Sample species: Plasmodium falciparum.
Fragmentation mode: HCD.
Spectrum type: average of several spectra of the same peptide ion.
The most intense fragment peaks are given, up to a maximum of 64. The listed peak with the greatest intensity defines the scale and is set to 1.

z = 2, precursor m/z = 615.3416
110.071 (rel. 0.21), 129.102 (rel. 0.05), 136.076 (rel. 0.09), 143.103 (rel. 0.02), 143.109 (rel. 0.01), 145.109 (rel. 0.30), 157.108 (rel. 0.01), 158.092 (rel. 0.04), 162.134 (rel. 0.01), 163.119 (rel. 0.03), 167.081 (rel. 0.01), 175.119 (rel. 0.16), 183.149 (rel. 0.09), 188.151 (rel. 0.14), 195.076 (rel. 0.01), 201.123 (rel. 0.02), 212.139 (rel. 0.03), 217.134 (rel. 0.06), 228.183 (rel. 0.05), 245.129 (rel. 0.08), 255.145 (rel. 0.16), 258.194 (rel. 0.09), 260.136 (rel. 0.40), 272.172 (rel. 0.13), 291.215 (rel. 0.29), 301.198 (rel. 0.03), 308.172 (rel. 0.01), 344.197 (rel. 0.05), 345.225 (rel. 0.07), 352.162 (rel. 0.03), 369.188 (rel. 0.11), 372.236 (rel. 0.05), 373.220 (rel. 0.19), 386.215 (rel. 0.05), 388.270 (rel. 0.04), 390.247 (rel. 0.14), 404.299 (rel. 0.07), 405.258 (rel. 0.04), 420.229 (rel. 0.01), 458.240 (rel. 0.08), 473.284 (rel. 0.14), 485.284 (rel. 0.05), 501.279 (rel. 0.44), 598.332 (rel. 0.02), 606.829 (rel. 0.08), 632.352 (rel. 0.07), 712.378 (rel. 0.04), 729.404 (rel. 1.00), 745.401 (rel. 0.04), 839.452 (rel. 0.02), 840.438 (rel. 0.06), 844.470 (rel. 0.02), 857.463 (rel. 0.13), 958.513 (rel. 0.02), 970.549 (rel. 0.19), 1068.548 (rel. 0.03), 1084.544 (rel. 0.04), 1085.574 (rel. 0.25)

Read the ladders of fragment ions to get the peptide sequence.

Neutral precursor mass: 1228.669 Da, from m/z 615.3416 at charge 2+.

With water plus a proton (19.018) as the starting point, the y ladder from the C-terminus reads:
y1 175.119: +156.101 = R
y2 272.172: +97.053 = P
y3 386.215: +114.043 = N
y4 485.284: +99.069 = V
y5 632.352: +147.068 = F
y6 729.404: +97.052 = P
y7 857.463: +128.059 = Q
y8 970.549: +113.086 = L/I
Remaining mass between the last y ion and MH+: 259.13 = D with the terminal +144.10

Take a proton (1.007) as the start and read the b series from the N-terminus:
b1 260.136: +259.129 = D with the terminal +144.10
b2 373.220: +113.084 = L/I
b3 501.279: +128.059 = Q
b4 598.332: +97.053 = P
b5 745.401: +147.069 = F
b6 844.470: +99.069 = V
b7 958.513: +114.043 = N
Difference between MH+ less water and the last b ion: 253.15 = tentatively P + R, order unknown

The peptide that matches is (itraq4)-DLQPFVNPR, with a calculated mass of 1228.669 Da. Note that the steps do not separate L from I.

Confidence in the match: very high
Ions assigned: tag ion (145.109), y1-H2O (157.108), y1-NH3 (158.092), y1 (175.119), int. PF-CO (217.134), int. PF (245.129), y2-NH3 (255.145), b1 (260.136), y2 (272.172), int. PFV (344.197), a2 (345.225), y3-NH3 (369.188), b2 (373.220), y3 (386.215), int. PFVN (458.240), a3 (473.284), y4 (485.284), b3 (501.279), b4 (598.332), p-NH3++ (606.829), y5 (632.352), y6-NH3 (712.378), y6 (729.404), b5 (745.401), y7-NH3 (840.438), b6 (844.470), y7 (857.463), b7 (958.513), y8 (970.549)